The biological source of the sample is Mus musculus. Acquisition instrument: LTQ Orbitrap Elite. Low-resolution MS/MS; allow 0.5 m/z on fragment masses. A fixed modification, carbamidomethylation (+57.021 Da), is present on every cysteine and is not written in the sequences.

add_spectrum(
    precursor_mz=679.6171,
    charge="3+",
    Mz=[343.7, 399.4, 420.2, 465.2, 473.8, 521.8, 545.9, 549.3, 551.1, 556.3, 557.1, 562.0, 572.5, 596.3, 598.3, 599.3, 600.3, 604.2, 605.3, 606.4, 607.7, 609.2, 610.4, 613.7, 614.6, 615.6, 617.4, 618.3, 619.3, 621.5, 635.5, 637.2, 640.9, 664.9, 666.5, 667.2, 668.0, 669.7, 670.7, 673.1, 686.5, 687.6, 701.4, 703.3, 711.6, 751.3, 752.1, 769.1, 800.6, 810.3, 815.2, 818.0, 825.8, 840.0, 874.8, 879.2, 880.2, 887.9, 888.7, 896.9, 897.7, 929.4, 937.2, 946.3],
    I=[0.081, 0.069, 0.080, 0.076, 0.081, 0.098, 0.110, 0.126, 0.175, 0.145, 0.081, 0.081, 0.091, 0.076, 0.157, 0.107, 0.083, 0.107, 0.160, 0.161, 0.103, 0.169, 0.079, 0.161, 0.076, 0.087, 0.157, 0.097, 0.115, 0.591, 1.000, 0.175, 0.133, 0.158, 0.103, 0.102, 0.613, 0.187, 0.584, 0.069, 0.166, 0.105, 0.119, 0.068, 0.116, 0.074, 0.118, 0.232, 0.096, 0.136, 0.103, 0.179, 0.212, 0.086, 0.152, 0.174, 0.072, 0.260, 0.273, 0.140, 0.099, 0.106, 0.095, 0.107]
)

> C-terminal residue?
Lysine, i.e. K.

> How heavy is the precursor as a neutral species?
(m/z − 1.00728) × 3 = 2035.829 Da.

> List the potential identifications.
ECLGRPDS[Phospho]LNEHEGSEK (99%)

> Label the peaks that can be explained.
y(14)++ at 818.0, y(6) at 686.5, y(10)++ at 605.3, b(16)-H3PO4++ at 896.9, b(7)-H2O at 810.3, y(5) at 549.3, y(12)++ at 711.6, y(8) at 929.4, y(7) at 815.2, y(9)++ at 521.8, y(4) at 420.2, y(10)-H2O++ at 596.3, y(8)++ at 465.2